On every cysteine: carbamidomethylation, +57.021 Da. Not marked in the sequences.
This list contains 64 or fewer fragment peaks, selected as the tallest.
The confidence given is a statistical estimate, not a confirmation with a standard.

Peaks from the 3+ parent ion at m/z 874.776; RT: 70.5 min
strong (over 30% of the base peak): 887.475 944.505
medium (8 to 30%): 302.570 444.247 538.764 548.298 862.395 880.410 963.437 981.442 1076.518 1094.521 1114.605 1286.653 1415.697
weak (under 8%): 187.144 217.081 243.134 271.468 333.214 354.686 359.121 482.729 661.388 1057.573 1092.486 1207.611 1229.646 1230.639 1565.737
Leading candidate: DTDGKYTVTLIEGDGIGPEISQSVK
Confidence in the match: near certain, 99%
Alternative assignments: none close
Formula: C113H184N28O43
Backbone bonds with an ion: 14 of 24
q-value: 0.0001
From protein: Isocitrate dehydrogenase [NAD] subunit 2, mitochondrial (ASPBRDRAFT_511333, A0A1L9UPW0)
Residues: 50-74
Neutral mass: 2621.306 Da
Peak identities: b2 = 217.081, int. IE = 243.134, y3 = 333.214, int. EGDG = 359.121, y8++ = 444.247, b10-H2O++ = 538.764, y5 = 548.298, y6 = 661.388, b8-H2O = 862.395, b8 = 880.410, y8 = 887.475, y9 = 944.505, b9-H2O = 963.437, b9 = 981.442, y10 = 1057.573, b10-H2O = 1076.518, b10 = 1094.521, y11 = 1114.605, b11 = 1207.611, y12 = 1229.646, y12 M+1 = 1230.639, y13 = 1286.653, y14 = 1415.697, b15 = 1565.737

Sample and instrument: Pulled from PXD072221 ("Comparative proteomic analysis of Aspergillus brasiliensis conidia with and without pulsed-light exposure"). The sample comes from Aspergillus brasiliensis CBS 101740. Sample details: strain: CBS 101740; material: conidia; treatment: pulsed light; dose: 1.24 J/cm2. Protein cleavage by trypsin. The measurements were made on Q Exactive HF.